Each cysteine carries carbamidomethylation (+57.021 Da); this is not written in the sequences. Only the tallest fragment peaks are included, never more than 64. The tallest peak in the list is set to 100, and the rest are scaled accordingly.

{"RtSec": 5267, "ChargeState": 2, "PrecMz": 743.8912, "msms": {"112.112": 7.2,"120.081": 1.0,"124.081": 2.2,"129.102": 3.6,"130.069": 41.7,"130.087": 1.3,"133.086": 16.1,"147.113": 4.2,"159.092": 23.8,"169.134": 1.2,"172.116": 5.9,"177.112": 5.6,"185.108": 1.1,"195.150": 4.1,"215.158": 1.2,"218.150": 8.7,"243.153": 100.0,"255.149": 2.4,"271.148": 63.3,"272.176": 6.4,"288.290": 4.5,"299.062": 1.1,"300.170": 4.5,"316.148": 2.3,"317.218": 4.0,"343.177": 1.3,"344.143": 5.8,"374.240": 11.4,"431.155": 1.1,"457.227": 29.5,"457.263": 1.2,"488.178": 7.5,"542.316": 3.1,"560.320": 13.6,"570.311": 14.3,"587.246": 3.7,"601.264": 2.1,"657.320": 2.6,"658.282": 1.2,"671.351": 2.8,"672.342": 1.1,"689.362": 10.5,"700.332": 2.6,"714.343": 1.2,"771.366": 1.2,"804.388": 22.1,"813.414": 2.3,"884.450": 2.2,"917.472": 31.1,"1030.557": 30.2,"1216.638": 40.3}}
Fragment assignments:
112.112  a1
129.102  y1-H2O
130.087  y1-NH3
147.113  y1
159.092  imm. W
218.150  y2
243.153  a2
271.148  b2
272.176  internal WL-CO
300.170  internal WL
317.218  y3
343.177  internal WGV
374.240  y4
431.155  internal DEW
457.227  b3
488.178  internal DEWG
542.316  a4
560.320  y5
570.311  b4
671.351  y6-H2O
672.342  y6-NH3
689.362  y6
804.388  y7
917.472  y8
1030.557  y9
1216.638  y10
Candidate sequences:
- [Delta:H(2)C(2)]-LMWLIDEWGVAK - 0.85
Calculated mass: 1485.7690 Da | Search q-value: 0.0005 | Organism: Synechocystis sp. | Precursor neutral mass: 1485.768 Da | Residues the ladder does not order: L1-M2

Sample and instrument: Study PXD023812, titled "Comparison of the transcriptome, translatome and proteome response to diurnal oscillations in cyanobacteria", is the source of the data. The sample was obtained from Synechocystis sp. PCC 6803 substr. GT-I. Recorded for this sample: strain: PCC 6803 substrain GT-I; material: cells; medium: BG-11; setting: turbidostat photobioreactor, artificial day-night light regime, 7% CO2. Proteolysis was carried out with trypsin. The measurements used Q Exactive HF as the mass spectrometer and HCD for fragmentation.